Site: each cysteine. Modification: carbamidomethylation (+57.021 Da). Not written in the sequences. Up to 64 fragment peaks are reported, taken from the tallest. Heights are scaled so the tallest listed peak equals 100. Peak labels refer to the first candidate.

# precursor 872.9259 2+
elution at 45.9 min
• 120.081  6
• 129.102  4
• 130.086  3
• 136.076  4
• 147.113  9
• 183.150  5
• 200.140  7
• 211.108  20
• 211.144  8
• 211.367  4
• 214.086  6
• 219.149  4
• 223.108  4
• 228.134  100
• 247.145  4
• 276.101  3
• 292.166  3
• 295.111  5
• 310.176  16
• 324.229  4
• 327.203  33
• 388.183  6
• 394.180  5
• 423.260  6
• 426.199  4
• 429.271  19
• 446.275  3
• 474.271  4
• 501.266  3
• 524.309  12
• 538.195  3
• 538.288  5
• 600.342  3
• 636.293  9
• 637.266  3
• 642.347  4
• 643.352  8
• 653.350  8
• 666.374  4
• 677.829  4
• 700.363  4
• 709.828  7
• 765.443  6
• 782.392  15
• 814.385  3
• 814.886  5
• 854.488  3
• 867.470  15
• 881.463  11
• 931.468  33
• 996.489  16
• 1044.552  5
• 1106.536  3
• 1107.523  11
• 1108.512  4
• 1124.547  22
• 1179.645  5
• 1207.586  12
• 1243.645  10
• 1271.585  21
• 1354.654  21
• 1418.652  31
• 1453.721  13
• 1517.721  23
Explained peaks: b2 (228.134), b3 (327.203), y11 (1418.652), y12 (1517.721), y9 (1124.547), y11-64 (1354.654), y10 (1271.585), b2-17 (211.108), y8 (996.489), y2 (310.176), y6 (782.392), y12-64 (1453.721), y4 (524.309), y10-64 (1207.586), y9-17 (1107.523), y7 (881.463), y1 (147.113), y10^2 (636.293), y5 (653.350), y11^2 (709.828), a2 (200.140), y3 (423.260), F immonium (120.081), internal VFM[Oxidation] (394.180), internal FM[Oxidation] (295.111), y13-17^2 (814.886), internal VF (247.145), internal VF-28 (219.149), b4 (474.271), y11-64^2 (677.829), Y immonium (136.076), y1-18 (129.102), y13-18^2 (814.385), y1-17 (130.086), internal M[Oxidation]Q (276.101), a4 (446.275), internal FM[Oxidation]QD (538.195), y2-18 (292.166), y9-18 (1106.536)
Ranking: {"VQVFM[Oxidation]QDVEETLYK": "99%"}
Intensity explained: 74%
Cleavages seen: 12 of 13
Protein: Glutamate--ammonia ligase (glnN, P77970)
Protein positions: 268-281
Order not fixed by the main ion series: V1-Q2

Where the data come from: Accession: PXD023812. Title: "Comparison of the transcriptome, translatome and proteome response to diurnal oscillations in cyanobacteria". Sample species: Synechocystis sp. PCC 6803 substr. GT-I. The sample: strain: PCC 6803 substrain GT-I; material: cells; medium: BG-11; setting: turbidostat photobioreactor, artificial day-night light regime, 7% CO2. Peptides were generated by digestion with trypsin. The instrument in this experiment was Q Exactive HF; ions were fragmented by HCD.